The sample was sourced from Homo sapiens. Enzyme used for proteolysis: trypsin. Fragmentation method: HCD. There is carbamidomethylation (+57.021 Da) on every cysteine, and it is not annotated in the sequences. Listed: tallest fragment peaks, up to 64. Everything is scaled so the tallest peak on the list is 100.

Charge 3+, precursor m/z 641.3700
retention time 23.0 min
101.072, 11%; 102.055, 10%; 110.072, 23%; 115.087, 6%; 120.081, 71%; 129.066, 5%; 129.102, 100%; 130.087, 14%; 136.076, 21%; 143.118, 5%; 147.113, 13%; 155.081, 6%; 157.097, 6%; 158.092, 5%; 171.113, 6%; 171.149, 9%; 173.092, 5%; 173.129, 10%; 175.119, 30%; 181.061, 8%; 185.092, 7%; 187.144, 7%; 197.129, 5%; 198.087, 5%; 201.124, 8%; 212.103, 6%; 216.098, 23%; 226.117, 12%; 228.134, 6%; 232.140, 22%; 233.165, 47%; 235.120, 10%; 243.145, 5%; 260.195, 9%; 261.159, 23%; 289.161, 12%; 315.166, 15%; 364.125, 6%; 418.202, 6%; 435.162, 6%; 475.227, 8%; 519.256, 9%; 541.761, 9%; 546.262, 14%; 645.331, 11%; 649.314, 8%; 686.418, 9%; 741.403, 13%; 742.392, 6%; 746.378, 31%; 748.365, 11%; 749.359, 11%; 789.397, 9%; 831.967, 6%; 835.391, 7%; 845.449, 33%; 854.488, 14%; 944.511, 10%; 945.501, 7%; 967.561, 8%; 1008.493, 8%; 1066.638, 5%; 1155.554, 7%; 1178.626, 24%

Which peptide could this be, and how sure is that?
1. FLLNKKPHVVTVAGENR: confident

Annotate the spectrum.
{"175.12": "y1+", "289.16": "y2+", "418.20": "y3+", "475.23": "y4+", "546.26": "y5+", "645.33": "y6+", "746.38": "y7+", "845.45": "y8+", "944.51": "y9+", "1178.63": "y11+", "261.16": "b2+", "158.09": "y1-NH3+", "233.17": "a2+", "101.07": "int AG-CO", "129.07": "int AG", "143.12": "int VA-CO", "171.11": "int VA", "173.13": "int VT-CO", "201.12": "int VT", "228.13": "int LN", "235.12": "int PH", "243.15": "int NK", "102.06": "immonium E", "110.07": "immonium H", "120.08": "immonium F"}

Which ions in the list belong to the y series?
y1, y2, y3, y4, y5, y6, y7, y8, y9 and y11.

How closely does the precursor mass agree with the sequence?
The theoretical m/z is 641.3705, which gives an error of -0.8 ppm.